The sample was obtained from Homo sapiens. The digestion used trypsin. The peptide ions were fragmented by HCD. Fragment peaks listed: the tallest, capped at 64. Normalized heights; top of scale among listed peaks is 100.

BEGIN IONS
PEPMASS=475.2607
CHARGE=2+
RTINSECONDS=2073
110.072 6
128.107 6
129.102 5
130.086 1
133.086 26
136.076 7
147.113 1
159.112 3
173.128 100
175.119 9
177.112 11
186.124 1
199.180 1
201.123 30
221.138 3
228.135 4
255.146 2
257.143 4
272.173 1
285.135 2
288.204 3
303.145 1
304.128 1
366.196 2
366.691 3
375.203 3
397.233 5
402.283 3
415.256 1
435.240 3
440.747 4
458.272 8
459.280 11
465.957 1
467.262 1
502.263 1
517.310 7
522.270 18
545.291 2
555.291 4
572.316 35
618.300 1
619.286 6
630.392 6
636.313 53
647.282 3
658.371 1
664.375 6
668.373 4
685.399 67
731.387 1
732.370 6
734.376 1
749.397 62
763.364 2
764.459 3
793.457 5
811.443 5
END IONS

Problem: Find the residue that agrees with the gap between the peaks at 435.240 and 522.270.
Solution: Gap 87.030: serine (S), residue mass 87.032.

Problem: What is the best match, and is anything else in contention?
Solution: SIINSM[Oxidation]LR
Confidence: 0.99
Other candidates: none found

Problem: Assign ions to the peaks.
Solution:
a2: 173.128
y6-64: 685.399
y6: 749.397
y5: 636.313
y5-64: 572.316
b2: 201.123
y4: 522.270
y1: 175.119
y4-64: 458.272
y6-17: 732.370
y5-17: 619.286
int. IN: 228.135
y6-17^2+: 366.691
y6^2+: 375.203
y3: 435.240
y2: 288.204
y6-18^2+: 366.196
y5-18: 618.300
y6-18: 731.387

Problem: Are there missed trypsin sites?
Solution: None were missed.

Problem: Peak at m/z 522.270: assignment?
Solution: What appears at m/z 522.270 is y4, namely the last 4 residues (SMLR), charge 1+.

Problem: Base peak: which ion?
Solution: The annotation at m/z 173.128 is a2, which stands for the first 2 residues (SI), charge 1+, minus CO.